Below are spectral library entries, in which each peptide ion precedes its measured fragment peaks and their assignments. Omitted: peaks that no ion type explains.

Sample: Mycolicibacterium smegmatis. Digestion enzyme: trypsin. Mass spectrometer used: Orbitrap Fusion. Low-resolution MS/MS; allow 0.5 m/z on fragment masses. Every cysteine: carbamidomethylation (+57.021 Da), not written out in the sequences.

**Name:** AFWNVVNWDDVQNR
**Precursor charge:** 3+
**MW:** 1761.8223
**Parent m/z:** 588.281
(120.21 0.121) [Imm-F]; (159.06 1.000) [Imm-W]
(175.11 0.156) [y1]; (191.08 0.341) [a2]
(219.26 0.152) [b2]; (272.08 0.078) [y2-NH3]
(289.18 0.158) [y2]; (400.14 0.277) [y3-NH3]
(417.25 0.529) [y3]; (499.32 0.083) [y4-NH3]
(516.16 0.511) [y4]; (517.28 0.101) [y4+i]
(519.28 0.135) [b4]; (573.30 0.091) [y9(2+)]
(618.33 0.211) [b5]; (619.19 0.101) [b5+i]
(631.34 0.643) [y5]; (632.38 0.137) [y5+i]
(746.41 0.520) [y6]; (747.41 0.117) [y6+i]
(932.46 0.183) [y7]; (1029.43 0.076) [y8-NH3]
(1046.43 0.264) [y8]; (1047.44 0.077) [y8+i]
END
Reliability: confident